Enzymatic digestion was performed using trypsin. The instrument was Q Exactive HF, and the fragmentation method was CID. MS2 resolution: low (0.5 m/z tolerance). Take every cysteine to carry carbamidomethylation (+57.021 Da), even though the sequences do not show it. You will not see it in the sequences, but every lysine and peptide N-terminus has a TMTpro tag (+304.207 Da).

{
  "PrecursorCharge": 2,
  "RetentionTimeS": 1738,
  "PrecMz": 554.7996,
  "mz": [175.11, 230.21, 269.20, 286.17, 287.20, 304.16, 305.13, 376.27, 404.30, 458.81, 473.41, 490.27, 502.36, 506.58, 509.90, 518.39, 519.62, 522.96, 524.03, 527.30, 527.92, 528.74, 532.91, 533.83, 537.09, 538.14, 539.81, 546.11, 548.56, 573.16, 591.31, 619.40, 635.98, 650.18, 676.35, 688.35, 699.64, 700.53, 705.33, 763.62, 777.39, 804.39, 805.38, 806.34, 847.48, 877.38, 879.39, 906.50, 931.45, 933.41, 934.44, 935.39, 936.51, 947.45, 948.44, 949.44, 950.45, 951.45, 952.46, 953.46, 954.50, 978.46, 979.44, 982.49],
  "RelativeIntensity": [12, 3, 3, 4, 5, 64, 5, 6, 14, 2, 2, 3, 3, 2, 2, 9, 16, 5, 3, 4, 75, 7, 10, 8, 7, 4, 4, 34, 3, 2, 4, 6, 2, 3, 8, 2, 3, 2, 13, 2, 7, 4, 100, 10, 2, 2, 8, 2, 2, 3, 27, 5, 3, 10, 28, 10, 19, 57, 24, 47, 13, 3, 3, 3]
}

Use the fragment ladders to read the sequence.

The precursor at m/z 554.7996 with charge 2+ has a neutral mass of 1107.585 Da.

With water plus a proton (19.018) as the starting point, the y ladder from the C-terminus reads:
y1 175.11: +156.09 = R
y2 304.16: +129.05 = E
y? 705.33: +401.17 = an unread stretch
From the last y ion up to MH+: 403.26 = V with the terminal +304.21

b series (read from the N-terminus; start 1.007, a proton):
b1 404.30: +403.29 = V with the terminal +304.21
b2 518.39: +114.09 = N
b3 619.40: +101.01 = T
b4 676.35: +56.95 = G
b5 805.38: +129.03 = E
b6 934.44: +129.06 = E
(MH+ - H2O) less the final b ion: 156.14 = R

VNTGEER, calculated mass 1107.584 Da, is the peptide that was matched.

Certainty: 0.99
Fragment annotation:
175.11 → y1
286.17 → y2-18
304.16 → y2
376.27 → a1
404.30 → b1
518.39 → b2
546.11 → prec-18(2+)
619.40 → b3
676.35 → b4
688.35 → y6-17
705.33 → y6
777.39 → a5
805.38 → b5
806.34 → b5 13C
906.50 → a6
934.44 → b6
935.39 → b6 13C